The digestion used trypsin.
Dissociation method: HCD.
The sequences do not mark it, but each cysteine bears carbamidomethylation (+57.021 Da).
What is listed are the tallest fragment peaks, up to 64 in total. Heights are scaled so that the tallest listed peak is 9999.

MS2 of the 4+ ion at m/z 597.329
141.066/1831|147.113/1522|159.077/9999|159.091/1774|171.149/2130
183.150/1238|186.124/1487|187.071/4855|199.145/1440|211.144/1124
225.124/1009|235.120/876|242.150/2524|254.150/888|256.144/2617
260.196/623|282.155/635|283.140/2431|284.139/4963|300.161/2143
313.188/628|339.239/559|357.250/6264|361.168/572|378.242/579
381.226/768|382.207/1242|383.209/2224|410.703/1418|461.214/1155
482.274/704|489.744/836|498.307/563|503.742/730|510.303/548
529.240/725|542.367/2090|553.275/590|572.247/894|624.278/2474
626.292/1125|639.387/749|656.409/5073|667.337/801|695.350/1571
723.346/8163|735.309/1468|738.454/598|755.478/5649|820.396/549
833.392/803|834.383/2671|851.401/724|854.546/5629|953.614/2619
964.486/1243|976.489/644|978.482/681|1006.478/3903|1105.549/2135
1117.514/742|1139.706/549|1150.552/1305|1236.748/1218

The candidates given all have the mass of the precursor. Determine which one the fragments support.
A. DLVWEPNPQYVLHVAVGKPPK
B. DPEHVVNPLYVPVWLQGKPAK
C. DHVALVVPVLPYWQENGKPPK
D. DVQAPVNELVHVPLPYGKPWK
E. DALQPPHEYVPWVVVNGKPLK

Option E. Count the b and y ions that match: 1 for A, 1 for B, 1 for C, 1 for D and 12 for E.

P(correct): 0.99
Peak identities:
147.113  y1
159.077  a2
159.091  Imm-W
171.149  internal VV-CO
183.150  internal PL-CO
186.124  internal GK
187.071  b2
199.145  internal VV
211.144  internal PL
235.120  internal PH
242.150  internal LQ
256.144  internal PW-CO
260.196  y2
284.139  internal PW
313.188  internal ALQ
339.239  y3-H2O
357.250  y3
378.242  y7++
383.209  internal VPW
461.214  internal PPHE
482.274  internal VPWV
529.240  internal HEYV
542.367  y5
624.278  internal PPHEY
626.292  internal PHEYV
639.387  y6-NH3
656.409  y6
723.346  internal PPHEYV
738.454  y7-NH3
755.478  y7
854.546  y8
953.614  y9
1150.552  b10
1236.748  y11